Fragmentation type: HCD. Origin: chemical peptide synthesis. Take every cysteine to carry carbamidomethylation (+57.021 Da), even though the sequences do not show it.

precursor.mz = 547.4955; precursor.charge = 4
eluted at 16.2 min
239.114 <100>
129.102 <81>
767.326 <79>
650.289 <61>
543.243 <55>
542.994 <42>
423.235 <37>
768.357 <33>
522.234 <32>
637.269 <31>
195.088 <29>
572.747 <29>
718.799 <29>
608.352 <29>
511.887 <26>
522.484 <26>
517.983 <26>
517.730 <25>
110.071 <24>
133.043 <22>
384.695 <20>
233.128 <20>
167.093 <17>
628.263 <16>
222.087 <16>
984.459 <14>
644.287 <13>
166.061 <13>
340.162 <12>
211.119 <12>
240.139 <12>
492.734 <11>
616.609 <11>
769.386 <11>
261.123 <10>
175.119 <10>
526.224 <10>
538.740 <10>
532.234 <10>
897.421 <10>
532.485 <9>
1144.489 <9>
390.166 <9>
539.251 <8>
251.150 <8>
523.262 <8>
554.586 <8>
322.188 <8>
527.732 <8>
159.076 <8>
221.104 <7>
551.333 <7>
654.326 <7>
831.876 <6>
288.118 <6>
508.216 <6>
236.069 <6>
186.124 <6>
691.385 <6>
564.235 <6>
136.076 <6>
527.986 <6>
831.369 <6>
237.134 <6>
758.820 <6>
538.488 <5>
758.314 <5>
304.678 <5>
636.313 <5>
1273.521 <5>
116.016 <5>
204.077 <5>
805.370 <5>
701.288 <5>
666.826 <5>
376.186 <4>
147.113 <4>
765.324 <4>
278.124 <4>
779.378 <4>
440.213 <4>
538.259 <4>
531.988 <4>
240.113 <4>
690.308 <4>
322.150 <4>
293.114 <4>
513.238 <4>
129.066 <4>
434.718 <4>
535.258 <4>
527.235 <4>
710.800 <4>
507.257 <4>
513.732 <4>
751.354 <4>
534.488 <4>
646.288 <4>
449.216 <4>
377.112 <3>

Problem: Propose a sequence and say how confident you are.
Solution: THTGEKPYECSECGKTFR
Confidence in the match: confident, 99%

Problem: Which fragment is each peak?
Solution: [(110.07, "imm H"), (133.04, "imm C(cam)"), (136.08, "imm Y"), (159.08, "internal TG"), (175.12, "y1"), (186.12, "internal GK"), (211.12, "a2"), (221.10, "b2-18"), (233.13, "internal PY-28"), (239.11, "b2"), (261.12, "internal PY"), (288.12, "internal TGE"), (293.11, "internal YE"), (304.68, "y5^2+"), (322.15, "b3-18"), (322.19, "y2"), (340.16, "b3"), (376.19, "b7^2+"), (377.11, "internal ECS"), (384.70, "y6^2+"), (390.17, "internal PYE"), (423.24, "y3"), (440.21, "y7-18^2+"), (449.22, "y7^2+"), (492.73, "y8^2+"), (508.22, "b5-18"), (511.89, "y12^3+"), (513.24, "b9-18^2+"), (513.73, "b9-17^2+"), (522.23, "y17^4+"), (522.48, "y17^4+ 13C"), (526.22, "b5"), (542.99, "p-18^4+"), (543.24, "p-17^4+"), (551.33, "y4"), (554.59, "y13^3+"), (564.24, "y9-17^2+"), (572.75, "y9^2+"), (608.35, "y5"), (616.61, "y15^3+"), (628.26, "y10-18^2+"), (636.31, "b6-18"), (637.27, "y10^2+"), (650.29, "y16^3+"), (654.33, "b6"), (701.29, "b12-18^2+"), (718.80, "y11^2+"), (751.35, "y6-17"), (758.31, "y12-18^2+"), (758.82, "y12-17^2+"), (767.33, "y12^2+"), (831.37, "y13^2+"), (831.88, "y13^2+ 13C"), (897.42, "y7"), (984.46, "y8"), (1144.49, "y9"), (1273.52, "y10")]